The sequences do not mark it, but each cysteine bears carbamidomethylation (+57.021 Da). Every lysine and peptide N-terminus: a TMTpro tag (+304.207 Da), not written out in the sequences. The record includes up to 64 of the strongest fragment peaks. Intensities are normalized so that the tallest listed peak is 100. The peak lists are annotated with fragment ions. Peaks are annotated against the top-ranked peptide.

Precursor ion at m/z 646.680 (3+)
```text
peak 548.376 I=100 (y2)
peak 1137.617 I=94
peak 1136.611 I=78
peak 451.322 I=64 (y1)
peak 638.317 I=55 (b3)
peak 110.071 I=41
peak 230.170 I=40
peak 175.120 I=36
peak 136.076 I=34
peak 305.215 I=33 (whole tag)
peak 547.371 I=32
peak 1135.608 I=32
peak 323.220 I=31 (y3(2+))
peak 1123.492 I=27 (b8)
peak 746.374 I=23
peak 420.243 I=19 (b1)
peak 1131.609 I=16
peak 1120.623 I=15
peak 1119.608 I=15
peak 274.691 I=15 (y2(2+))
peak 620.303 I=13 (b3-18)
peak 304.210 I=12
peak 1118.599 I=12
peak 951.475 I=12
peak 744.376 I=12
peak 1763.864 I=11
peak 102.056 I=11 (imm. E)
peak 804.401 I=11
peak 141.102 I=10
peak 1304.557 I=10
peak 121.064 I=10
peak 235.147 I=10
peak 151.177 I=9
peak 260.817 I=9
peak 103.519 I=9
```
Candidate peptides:
1) DMSPSEGDVAPPK (99%)
Chemical formula: C71[13C]14H138N16[15N]4O28S
Share of listed intensity explained: 38%
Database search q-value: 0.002
Protein: Capping protein inhibiting regulator of actin like (Cracdl, E9Q3M9)
Position in protein: 568-580
Species: Mus musculus
Neutral mass: 1937.018 Da

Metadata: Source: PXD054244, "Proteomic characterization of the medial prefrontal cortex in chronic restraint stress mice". Taxon: Mus musculus. Experimental condition: material: medial prefrontal cortex. Proteins were proteolysed with trypsin. Tandem mass spectra were obtained on Orbitrap Fusion Lumos.